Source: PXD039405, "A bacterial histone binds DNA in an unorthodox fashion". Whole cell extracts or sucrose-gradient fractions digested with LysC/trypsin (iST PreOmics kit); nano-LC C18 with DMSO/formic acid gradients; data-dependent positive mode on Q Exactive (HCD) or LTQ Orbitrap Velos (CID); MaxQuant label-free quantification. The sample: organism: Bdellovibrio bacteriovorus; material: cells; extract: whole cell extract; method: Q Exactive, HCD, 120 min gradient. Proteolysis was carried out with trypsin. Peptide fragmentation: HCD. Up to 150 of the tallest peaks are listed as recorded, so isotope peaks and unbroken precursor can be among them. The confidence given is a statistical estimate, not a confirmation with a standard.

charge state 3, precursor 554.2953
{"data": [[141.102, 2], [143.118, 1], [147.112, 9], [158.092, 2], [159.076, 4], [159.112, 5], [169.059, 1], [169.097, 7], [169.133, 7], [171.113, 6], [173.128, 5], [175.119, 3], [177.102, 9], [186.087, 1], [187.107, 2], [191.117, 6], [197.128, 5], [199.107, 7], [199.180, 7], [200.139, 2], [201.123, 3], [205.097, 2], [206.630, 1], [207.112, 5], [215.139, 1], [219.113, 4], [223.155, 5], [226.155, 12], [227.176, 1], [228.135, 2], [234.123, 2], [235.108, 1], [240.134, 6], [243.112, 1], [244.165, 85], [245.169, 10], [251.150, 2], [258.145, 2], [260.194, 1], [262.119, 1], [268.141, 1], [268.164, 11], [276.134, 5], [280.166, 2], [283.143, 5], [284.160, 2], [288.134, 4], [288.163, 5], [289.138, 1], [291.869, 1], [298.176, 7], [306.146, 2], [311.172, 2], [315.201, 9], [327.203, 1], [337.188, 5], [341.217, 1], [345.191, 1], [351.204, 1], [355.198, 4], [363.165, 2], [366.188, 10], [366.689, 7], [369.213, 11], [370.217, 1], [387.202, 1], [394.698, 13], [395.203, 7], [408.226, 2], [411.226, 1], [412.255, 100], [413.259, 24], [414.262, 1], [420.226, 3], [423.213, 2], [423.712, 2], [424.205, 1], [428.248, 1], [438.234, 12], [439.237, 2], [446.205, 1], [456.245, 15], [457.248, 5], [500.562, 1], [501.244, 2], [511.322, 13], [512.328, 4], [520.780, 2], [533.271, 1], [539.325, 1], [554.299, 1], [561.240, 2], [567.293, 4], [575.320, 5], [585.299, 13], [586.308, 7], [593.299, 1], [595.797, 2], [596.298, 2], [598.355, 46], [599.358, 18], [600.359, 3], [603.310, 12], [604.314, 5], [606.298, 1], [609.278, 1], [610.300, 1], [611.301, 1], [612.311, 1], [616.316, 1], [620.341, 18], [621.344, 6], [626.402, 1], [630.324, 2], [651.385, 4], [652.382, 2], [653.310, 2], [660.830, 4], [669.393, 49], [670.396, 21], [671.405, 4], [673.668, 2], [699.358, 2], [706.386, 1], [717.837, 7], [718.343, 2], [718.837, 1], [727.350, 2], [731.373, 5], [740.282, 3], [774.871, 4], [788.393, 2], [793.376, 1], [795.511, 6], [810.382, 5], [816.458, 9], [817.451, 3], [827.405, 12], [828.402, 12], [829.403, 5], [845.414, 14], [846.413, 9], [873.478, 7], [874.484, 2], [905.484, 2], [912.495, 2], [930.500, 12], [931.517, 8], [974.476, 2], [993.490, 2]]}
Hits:
- TPVASFQGGFASVPAPK, 99%
Modifications: none | Formula: C77H117N19O22 | Theoretical neutral mass: 1659.8621 Da | Share of listed intensity explained: 77% | Cleavages seen: 15 of 16 | Precursor neutral mass: 1659.864 Da | Order not fixed by the main ion series: T1-P2
Peak labels: {"141.102": "int. PA-CO", "147.112": "y1", "158.092": "int. QG-CO", "159.076": "int. AS", "159.112": "int. SV-CO", "169.097": "int. PA", "169.133": "int. PV-CO", "171.113": "a2", "177.102": "int. GF-CO", "186.087": "int. QG", "187.107": "int. SV", "191.117": "int. FA-CO", "197.128": "int. PV", "199.107": "b2", "205.097": "int. GF", "206.630": "y4^2", "207.112": "int. SF-CO", "219.113": "int. FA", "226.155": "y2-H2O", "235.108": "int. SF", "240.134": "int. VAS-H2O", "244.165": "y2", "245.169": "y2 isotope", "258.145": "int. VAS", "262.119": "int. GGF", "268.164": "int. PVA", "276.134": "int. FQ", "280.166": "b3-H2O", "284.160": "int. SVP", "288.134": "int. ASF-H2O", "289.138": "int. ASF-H2O isotope", "298.176": "b3", "306.146": "int. ASF", "315.201": "y3", "341.217": "a4", "351.204": "b4-H2O", "355.198": "int. PVAS", "363.165": "int. SFQ", "369.213": "b4", "370.217": "b4 isotope", "412.255": "y4", "413.259": "y4 isotope", "414.262": "y4 2nd isotope", "428.248": "a5", "438.234": "b5-H2O", "439.237": "b5-H2O isotope", "456.245": "b5", "457.248": "b5 isotope", "511.322": "y5", "512.328": "y5 isotope", "520.780": "y11-H2O^2", "575.320": "a6", "585.299": "b6-H2O", "586.308": "b6-H2O isotope", "598.355": "y6", "599.358": "y6 isotope", "600.359": "y6 2nd isotope", "603.310": "b6", "604.314": "b6 isotope", "630.324": "int. PVASFQ", "651.385": "y7-H2O", "652.382": "y7-H2O isotope", "669.393": "y7", "670.396": "y7 isotope", "671.405": "y7 2nd isotope", "731.373": "b7", "788.393": "b8", "816.458": "y8", "827.405": "b9-H2O", "828.402": "b9-H2O isotope", "829.403": "b9-H2O 2nd isotope", "845.414": "b9", "846.413": "b9 isotope", "873.478": "y9", "874.484": "y9 isotope", "912.495": "y10-H2O", "930.500": "y10", "974.476": "b10-H2O"}